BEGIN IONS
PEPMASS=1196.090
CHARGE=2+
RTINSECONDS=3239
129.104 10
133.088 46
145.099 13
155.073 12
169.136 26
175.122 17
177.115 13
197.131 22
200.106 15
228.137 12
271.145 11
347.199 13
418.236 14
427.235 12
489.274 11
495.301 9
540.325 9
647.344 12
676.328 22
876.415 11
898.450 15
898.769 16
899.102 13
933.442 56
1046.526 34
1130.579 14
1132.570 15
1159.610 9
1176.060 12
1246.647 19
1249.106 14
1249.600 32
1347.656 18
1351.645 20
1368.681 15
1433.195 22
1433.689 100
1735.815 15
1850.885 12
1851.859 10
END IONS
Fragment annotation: -
Peptide matches: unknown

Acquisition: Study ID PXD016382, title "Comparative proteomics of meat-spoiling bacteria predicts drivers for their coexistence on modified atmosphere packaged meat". Experimental condition: material: bacterial cells; medium: meat simulation medium; time: exponential growth phase. The digest was prepared with trypsin. These are HCD spectra acquired on Q Exactive HF-X.